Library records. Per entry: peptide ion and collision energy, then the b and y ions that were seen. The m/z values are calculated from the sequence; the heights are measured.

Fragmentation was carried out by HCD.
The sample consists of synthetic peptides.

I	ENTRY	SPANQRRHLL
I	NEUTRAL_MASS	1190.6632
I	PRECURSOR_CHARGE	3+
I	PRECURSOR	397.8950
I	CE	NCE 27
Peak m/z;Abund;annotation
185.092;4;b2
411.756;1;y6++
468.778;12;y7++
474.250;2;b8++
504.297;100;y8++
530.792;1;b9++
552.823;67;y9++
$$$$

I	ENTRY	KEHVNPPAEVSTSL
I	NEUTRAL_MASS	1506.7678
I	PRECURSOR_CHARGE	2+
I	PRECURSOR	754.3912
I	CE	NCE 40
Peak m/z;Abund;annotation
110.071;43;imm H
132.102;38;y1
219.134;100;y2
258.145;8;b2
401.714;23;b7++
437.233;27;b8++
494.272;69;b4
501.754;32;b9++
551.288;9;b10++
608.315;79;b5
705.368;20;b6
873.458;26;b8
900.467;16;y9
1002.500;67;b9
1101.569;12;b10
$$$$

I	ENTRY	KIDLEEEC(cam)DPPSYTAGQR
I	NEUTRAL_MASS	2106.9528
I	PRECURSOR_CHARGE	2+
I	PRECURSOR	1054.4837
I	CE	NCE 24
Peak m/z;Abund;annotation
175.119;2;y1
242.186;1;b2
357.213;5;b3
360.199;2;y3
431.236;3;y4
470.297;3;b4
532.284;4;y5
599.340;5;b5
695.347;2;y6
728.383;4;b6
857.425;6;b7
879.432;3;y8
933.894;1;y16++
976.485;100;y9
990.436;2;y17++
1017.456;3;b8
1091.512;4;y10
1132.483;70;b9
1251.542;3;y11
1380.585;2;y12
$$$$

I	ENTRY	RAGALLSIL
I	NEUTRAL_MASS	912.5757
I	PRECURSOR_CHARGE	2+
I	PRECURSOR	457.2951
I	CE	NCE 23
Peak m/z;Abund;annotation
132.102;34;y1
245.186;29;y2
291.690;4;b6++
332.218;3;y3
335.206;18;b7++
356.204;1;b4
391.748;3;b8++
469.288;9;b5
582.372;26;b6
669.404;100;b7
782.488;69;b8
$$$$

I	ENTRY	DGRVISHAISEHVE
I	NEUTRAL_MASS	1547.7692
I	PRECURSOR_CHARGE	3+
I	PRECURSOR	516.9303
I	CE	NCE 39
Peak m/z;Abund;annotation
148.060;54;y1
173.056;3;b2
247.129;19;y2
314.674;2;b6++
329.157;13;b3
383.204;84;b7++
384.188;25;y3
418.722;100;b8++
428.225;12;b4
475.264;23;b9++
513.230;3;y4
518.780;24;b10++
541.309;20;b5
583.302;21;b11++
600.262;9;y5
628.341;65;b6
651.831;4;b12++
713.346;8;y6
765.400;12;b7
784.384;8;y7
836.437;12;b8
949.521;4;b9
1036.553;1;b10
1165.596;13;b11
$$$$

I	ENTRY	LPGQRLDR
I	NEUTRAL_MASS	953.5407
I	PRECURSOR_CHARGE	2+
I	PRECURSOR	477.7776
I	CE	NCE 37
Peak m/z;Abund;annotation
175.119;92;y1
211.144;5;b2
290.146;4;y2
344.198;2;y5++
372.709;10;y6++
403.230;10;y3
421.236;100;y7++
552.325;7;b5
744.411;4;y6
780.436;41;b7
841.464;4;y7
$$$$

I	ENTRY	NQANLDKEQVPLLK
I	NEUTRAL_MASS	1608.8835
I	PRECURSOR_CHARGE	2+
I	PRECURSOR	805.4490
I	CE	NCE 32
Peak m/z;Abund;annotation
147.113;18;y1
243.109;51;b2
260.197;33;y2
314.146;23;b3
373.281;6;y3
428.189;13;b4
470.334;100;y4
477.803;1;y8++
521.252;6;b9++
541.273;11;b5
569.402;9;y5
570.786;4;b10++
591.858;1;y10++
619.312;6;b11++
648.880;6;y11++
656.300;7;b6
675.854;2;b12++
684.398;16;y12++
697.461;6;y6
748.428;5;y13++
784.395;2;b7
826.503;10;y7
913.437;5;b8
954.598;12;y8
1041.496;11;b9
1069.625;16;y9
1140.564;27;b10
1182.709;8;y10
1237.617;1;b11
1296.752;13;y11
1350.701;7;b12
1367.789;14;y12
1463.785;2;b13
$$$$

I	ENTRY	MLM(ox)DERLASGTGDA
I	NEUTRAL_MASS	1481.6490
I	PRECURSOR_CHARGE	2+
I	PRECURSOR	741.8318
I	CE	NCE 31
Peak m/z;Abund;annotation
245.132;27;b2
392.167;15;b3
507.194;18;b4
619.770;7;y12++
636.237;25;b5
676.312;5;y13++
847.427;100;y9
976.459;38;b8
1091.496;74;y11
1238.532;25;y12
$$$$

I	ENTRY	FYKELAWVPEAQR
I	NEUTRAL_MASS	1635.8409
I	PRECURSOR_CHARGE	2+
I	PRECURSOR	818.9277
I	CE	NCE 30
Peak m/z;Abund;annotation
175.119;7;y1
311.139;8;b2
374.215;11;y3
439.234;7;b3
568.277;37;b4
600.310;100;y5
663.862;32;y11++
681.361;16;b5
699.378;54;y6
745.394;6;y12++
752.398;21;b6
885.458;87;y7
938.477;14;b7
956.495;81;y8
1037.546;18;b8
1069.579;59;y9
1198.621;44;y10
1326.716;10;y11
$$$$

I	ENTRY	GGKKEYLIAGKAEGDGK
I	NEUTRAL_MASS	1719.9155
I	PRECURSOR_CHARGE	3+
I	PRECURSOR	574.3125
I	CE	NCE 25
Peak m/z;Abund;annotation
147.113;15;y1
186.124;14;b4++
204.134;79;y2
243.145;5;b3
352.682;4;y7++
371.240;5;b4
376.183;6;y4
381.193;11;y8++
388.719;10;b7++
416.712;23;y9++
445.261;22;b8++
473.254;16;y10++
480.779;17;b9++
500.283;6;b5
505.225;6;y5
509.290;2;b10++
529.796;7;y11++
573.338;23;b11++
576.262;24;y6
608.856;8;b12++
611.327;9;y12++
663.346;5;b6
673.377;9;b13++
675.849;13;y13++
704.357;5;y7
739.896;25;y14++
759.402;100;b15++
761.379;22;y8
776.430;15;b7
787.912;10;b16++
832.416;24;y9
889.514;10;b8
945.500;5;y10
960.551;7;b9
1017.573;2;b10
$$$$